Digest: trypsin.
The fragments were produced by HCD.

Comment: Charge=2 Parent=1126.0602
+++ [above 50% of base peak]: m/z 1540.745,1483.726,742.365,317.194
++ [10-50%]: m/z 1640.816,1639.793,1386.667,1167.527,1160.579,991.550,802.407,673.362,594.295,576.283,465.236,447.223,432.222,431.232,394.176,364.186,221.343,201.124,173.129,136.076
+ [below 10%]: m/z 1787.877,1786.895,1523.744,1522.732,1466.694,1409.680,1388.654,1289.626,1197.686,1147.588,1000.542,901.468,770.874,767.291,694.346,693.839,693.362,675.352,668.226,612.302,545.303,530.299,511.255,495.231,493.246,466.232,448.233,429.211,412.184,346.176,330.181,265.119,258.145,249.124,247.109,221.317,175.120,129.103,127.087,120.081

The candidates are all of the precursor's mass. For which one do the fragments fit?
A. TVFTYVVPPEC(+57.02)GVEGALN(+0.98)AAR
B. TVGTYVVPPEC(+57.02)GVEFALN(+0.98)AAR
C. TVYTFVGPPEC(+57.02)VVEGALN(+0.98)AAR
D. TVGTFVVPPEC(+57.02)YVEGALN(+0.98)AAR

C, which is TVYTFVGPPEC(+57.02)VVEGALN(+0.98)AAR.

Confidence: 0.99
Annotation:
imm. F: 120.081
imm. Y: 136.076
a(2): 173.129
y(1): 175.120
b(2): 201.124
int. YT-H2O: 247.109
int. TF: 249.124
int. YT: 265.119
y(3): 317.194
b(3)-H2O: 346.176
b(3): 364.186
int. YTF-H2O: 394.176
int. YTF: 412.184
y(4): 432.222
b(4)-H2O: 447.223
b(4): 465.236
int. VYTF: 511.255
y(5): 545.303
b(5)-H2O: 594.295
b(5): 612.302
y(7): 673.362
b(6)-H2O: 693.362
y(13) 2+: 693.839
y(13) 2+ iso1: 694.346
y(14) 2+: 742.365
y(15) 2+: 770.874
y(8): 802.407
y(9): 901.468
y(10): 1000.542
y(11): 1160.579
y(12): 1289.626
y(13): 1386.667
y(14)-NH3: 1466.694
y(14): 1483.726
y(15)-H2O: 1522.732
y(15)-H2O iso1: 1523.744
y(15): 1540.745
y(16): 1639.793
y(17): 1786.895